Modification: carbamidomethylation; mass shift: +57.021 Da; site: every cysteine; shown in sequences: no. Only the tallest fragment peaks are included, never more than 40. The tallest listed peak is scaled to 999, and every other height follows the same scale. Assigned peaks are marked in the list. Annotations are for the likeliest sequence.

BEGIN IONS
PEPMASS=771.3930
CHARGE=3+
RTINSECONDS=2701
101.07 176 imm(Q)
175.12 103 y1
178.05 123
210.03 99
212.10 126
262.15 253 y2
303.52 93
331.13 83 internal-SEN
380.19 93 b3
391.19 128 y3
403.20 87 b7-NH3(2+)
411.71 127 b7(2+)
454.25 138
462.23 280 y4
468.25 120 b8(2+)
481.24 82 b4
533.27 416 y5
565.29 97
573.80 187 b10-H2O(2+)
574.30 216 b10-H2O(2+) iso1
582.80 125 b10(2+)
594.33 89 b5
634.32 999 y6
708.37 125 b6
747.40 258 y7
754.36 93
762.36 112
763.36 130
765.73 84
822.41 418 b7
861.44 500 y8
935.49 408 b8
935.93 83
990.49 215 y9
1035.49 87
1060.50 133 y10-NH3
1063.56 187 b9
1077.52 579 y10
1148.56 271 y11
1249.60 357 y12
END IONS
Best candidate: LEHTINNLQTASENLTAAESR [0.99]
Formula: C95H158N30O37
Error: +7.2 ppm
Matched intensity: 85%
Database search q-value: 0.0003
Observed mass: 2311.157 Da
Residues the ladder does not order: L1-H3

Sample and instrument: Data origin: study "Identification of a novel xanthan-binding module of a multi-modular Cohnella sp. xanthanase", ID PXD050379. Sample from Cohnella sp. Culture supernatants in LDS buffer, short NuPAGE run, in-gel trypsin digestion; nanoLC C18 110 min gradient on Q Exactive HF-X, positive DDA HCD; MaxQuant LFQ. The peptides result from digestion with trypsin. Fragmentation type: HCD.